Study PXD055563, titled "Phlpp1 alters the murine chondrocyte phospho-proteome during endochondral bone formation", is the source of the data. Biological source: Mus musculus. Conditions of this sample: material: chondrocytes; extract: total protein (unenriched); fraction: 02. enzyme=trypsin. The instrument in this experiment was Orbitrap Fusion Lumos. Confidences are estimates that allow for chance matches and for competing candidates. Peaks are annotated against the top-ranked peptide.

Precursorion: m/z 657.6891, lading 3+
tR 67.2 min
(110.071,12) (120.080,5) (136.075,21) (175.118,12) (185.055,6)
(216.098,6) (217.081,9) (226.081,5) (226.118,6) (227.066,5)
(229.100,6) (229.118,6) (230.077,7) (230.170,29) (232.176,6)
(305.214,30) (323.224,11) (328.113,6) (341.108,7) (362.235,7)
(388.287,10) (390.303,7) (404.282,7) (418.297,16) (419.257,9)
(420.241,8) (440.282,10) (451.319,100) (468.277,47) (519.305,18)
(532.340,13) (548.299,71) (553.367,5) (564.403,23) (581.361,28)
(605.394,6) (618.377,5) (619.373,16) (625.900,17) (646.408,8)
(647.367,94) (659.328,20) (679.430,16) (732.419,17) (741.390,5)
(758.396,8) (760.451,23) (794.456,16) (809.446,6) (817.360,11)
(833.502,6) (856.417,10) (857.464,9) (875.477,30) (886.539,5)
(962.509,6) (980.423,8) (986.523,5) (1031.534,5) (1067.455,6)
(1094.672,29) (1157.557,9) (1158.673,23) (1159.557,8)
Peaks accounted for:
y1 +K(tmtpro)	451.319
y2 +I	564.403
y3 +D	679.430
y4 +D	794.456
b1 +(tmtpro)-G	362.235
b2 +G	419.257
b3 +E	548.299
b4 +V	647.367
b5 +L	760.451
b6 +D	875.477
b7 +S	962.509
b6-H2O	857.464
b8-H2O	1031.534
a4	619.373
SQ internal	216.098
EV internal	229.118
cleaved tag	305.214
First choice: (tmtpro)-GGEVLDSSQDDIK(tmtpro)
Match confidence: confident
Alternatives: -
PTMs: a TMTpro tag on the N-terminus and a TMTpro tag on K13
Calculated mass: 1970.0453 Da
Error: +0.1 ppm
Precursor neutral mass: 1970.045 Da